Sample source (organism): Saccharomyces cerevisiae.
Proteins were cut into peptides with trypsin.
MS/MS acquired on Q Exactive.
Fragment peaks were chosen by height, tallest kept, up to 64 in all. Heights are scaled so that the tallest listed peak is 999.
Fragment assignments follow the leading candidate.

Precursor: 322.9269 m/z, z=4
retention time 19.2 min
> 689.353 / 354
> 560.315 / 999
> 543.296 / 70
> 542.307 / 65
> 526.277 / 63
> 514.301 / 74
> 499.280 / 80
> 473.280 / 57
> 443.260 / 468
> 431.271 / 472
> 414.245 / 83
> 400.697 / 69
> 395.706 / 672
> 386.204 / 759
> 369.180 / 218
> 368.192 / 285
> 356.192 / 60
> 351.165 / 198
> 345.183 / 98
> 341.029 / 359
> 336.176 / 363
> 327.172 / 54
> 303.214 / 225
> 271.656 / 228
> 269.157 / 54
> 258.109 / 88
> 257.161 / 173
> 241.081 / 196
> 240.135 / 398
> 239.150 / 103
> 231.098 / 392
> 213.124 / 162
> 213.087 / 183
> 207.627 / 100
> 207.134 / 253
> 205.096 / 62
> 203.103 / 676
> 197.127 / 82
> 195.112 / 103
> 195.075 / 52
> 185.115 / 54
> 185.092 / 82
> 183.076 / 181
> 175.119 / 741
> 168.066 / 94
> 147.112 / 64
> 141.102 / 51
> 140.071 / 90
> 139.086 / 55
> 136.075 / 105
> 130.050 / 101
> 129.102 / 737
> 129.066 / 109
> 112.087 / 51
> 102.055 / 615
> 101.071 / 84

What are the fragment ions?
mz,ion
175.12,y1
303.21,y2
431.27,y3
560.32,y4
689.35,y5
345.18,y5^2
395.71,y6^2
257.16,b2
386.20,b3
414.25,y3-NH3
207.63,y3-NH3^2
542.31,y4-H2O
271.66,y4-H2O^2
336.18,y5-H2O^2
239.15,b2-H2O
240.14,b2-NH3
368.19,b3-H2O
369.18,b3-NH3
185.09,b3-NH3^2
203.10,internal-TE-CO
213.09,internal-TE-H2O
231.10,internal-TE
258.11,internal-QE
101.07,immonium Q
102.06,immonium E
112.09,immonium R-NH3

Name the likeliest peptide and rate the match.
KQELTEEQKR
Estimated probability: 0.99
Alternative assignments: none

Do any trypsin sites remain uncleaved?
n = 2; after K1 and K9.